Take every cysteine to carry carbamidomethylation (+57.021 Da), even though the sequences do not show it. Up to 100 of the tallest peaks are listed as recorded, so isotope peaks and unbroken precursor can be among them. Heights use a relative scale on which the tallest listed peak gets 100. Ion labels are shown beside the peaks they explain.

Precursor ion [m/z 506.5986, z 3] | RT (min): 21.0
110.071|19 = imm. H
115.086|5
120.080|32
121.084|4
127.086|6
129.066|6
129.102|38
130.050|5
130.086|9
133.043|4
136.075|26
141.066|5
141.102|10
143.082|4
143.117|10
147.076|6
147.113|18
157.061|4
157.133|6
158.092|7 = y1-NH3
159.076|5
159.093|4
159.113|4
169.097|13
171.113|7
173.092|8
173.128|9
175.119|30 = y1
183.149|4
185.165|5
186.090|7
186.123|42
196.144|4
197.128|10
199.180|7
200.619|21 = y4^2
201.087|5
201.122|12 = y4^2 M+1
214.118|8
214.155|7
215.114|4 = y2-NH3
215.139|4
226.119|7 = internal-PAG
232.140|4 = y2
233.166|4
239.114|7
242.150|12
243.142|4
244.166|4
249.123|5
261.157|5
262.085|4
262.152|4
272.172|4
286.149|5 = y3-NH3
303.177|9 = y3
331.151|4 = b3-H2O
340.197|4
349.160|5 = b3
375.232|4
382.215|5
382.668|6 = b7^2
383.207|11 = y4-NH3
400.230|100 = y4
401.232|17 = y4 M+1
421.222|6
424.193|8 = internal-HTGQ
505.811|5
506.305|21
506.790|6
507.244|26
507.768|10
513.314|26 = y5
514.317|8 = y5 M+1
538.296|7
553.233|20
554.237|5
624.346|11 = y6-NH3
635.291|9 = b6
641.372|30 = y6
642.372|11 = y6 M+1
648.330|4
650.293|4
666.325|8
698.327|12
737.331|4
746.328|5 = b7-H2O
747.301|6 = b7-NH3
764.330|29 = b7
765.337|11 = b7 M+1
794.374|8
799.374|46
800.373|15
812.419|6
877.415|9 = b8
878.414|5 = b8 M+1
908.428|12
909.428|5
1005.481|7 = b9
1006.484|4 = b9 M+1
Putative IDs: {"NPHTGQEIQIPAGR": "99%"}
PTMs: none
Formula: C64H104N22O21
Calculated monoisotopic mass: 1516.7746 Da
Precursor mass error: -0.4 ppm
Explained intensity: 41%
Backbone bonds with an ion: 9 of 13
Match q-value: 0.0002
Measured neutral mass: 1516.774 Da

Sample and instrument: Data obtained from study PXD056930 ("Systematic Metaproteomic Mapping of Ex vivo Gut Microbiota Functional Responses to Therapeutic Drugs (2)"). Sample details: organism: human gut metagenome; material: feces (ex vivo cultured gut microbiota). enzyme=trypsin. Note that the data were acquired on Orbitrap Exploris 480 with HCD fragmentation.